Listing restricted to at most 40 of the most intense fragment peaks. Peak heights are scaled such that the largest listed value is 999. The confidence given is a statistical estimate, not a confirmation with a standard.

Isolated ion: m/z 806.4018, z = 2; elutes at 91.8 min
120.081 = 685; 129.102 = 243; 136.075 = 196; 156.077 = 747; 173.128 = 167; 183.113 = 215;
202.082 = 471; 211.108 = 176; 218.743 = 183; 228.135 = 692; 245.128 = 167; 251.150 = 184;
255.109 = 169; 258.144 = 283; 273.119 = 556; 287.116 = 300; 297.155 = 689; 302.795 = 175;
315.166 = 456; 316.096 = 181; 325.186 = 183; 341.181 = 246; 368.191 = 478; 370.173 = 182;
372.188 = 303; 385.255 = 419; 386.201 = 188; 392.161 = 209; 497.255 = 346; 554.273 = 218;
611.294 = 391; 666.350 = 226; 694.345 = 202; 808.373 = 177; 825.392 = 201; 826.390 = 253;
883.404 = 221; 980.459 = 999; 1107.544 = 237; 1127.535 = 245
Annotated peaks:
  156.077 y1 +H
  287.116 y2 +M
  497.255 y4 +PL
  554.273 y5 +G
  611.294 y6 +G
  826.390 y8 +SQ
  883.404 y9 +G
  980.459 y10 +P
  1127.535 y11 +F
  228.135 b2 +LN
  315.166 b3 +S
  386.201 b4 +A
  808.373 y8-H2O
  211.108 b2-NH3
  297.155 b3-H2O
  368.191 b4-H2O
  202.082 internal NS
  245.128 internal FP
  255.109 internal NSA-H2O
  258.144 internal SAV
  273.119 internal NSA
  325.186 internal GGPL
  370.173 internal PGSQ
  372.188 internal NSAV
  120.081 immonium F
Proposed peptide: LNSAVFPGSQGGPLMH (prob. 0.99)
Modified residues: none
Elemental formula: C71H110N20O21S
Error: +1.0 ppm
Bonds covered: 12 of 15
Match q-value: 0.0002
From protein: Serine hydroxymethyltransferase (glyA, B4EZV5)
Residues: 252-267
Precursor neutral mass: 1610.789 Da
Residues whose order the peaks leave open: L1-N2, S9-Q10, P13-L14

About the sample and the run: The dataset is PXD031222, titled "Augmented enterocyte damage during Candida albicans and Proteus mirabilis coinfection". Species listed for the study: Candida albicans and Proteus mirabilis HI4320. Sample details: strain: HI4320; medium: KBM cell culture medium; treatment: none (unconditioned medium); time: 5 h. Digestion was done with trypsin. Note that the instrument was Q Exactive HF.